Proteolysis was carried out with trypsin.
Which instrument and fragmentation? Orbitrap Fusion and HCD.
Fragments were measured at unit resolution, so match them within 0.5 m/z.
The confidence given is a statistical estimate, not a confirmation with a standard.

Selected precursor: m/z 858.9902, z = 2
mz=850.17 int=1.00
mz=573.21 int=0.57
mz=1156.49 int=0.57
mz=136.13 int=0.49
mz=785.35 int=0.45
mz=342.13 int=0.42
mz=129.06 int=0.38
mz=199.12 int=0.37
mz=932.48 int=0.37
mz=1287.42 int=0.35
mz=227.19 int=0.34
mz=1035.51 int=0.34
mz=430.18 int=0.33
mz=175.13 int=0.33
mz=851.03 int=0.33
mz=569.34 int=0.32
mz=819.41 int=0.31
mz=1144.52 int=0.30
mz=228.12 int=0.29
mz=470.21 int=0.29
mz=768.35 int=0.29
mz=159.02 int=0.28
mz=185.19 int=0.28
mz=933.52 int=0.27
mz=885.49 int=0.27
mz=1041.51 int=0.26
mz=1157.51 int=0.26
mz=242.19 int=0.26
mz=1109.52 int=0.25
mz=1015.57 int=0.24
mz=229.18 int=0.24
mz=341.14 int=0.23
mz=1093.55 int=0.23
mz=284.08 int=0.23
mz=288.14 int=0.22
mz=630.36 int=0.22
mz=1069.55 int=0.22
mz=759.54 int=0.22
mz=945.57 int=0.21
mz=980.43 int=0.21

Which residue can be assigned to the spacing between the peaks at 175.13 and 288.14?
A difference of 113.01 is observed; it matches leucine or isoleucine (L/I), residue mass 113.08.

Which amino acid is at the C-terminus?
It is arginine (R).

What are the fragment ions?
y1 +R (175.13), y2 +L (288.14), y4 +ER (573.21), y6 +PD (785.35), y8 +HI (1035.51), b3 +(+42.01)-SVL (342.13), b4 +Q (470.21), b5 +V (569.34), b7 +LH (819.41), b8 +I (932.48), b10 +PD (1144.52), y6-NH3 (768.35), precursor-H2O^2 (850.17), b8 isotope (933.52)

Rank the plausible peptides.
{"(+42.01)-SVLQVLHIPDERLR": "99%"}

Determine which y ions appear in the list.
y1, y2, y4, y6 and y8.

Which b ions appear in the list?
b3, b4, b5, b7, b8 and b10.

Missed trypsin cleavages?
Yes: after R12 (1 in all).